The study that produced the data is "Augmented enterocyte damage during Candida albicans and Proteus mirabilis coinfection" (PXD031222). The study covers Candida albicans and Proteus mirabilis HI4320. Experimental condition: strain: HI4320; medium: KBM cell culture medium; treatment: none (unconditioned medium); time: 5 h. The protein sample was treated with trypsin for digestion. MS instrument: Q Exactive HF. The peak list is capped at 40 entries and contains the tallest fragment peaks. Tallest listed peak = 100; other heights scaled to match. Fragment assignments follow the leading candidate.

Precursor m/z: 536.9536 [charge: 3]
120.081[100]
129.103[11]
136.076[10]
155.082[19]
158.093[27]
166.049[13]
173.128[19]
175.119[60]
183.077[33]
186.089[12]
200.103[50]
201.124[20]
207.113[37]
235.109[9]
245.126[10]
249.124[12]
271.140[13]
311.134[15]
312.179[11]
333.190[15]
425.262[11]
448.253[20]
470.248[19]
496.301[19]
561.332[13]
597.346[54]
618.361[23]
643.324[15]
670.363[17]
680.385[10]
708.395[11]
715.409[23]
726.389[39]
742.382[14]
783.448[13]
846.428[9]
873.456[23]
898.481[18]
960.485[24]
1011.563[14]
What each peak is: 175.12 y1 +R; 333.19 y3 +GT; 470.25 y4 +H; 670.36 y6 +SI; 783.45 y7 +L; 898.48 y8 +D; 1011.56 y9 +L; 200.10 b2 +AQ; 271.14 b3 +A; 158.09 y1-NH3; 183.08 b2-NH3
Ranking:
* AQAQAQLDLSIHGTR [99%]
PTMs: none
Formula: C67H113N23O23
Error: +0.6 ppm
Explained intensity: 32%
Backbone bonds with an ion: 9 of 14
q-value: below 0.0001
Measured neutral mass: 1607.839 Da
Residues the ladder does not order: A1-Q2, Q4-Q6, S10-I11, G13-T14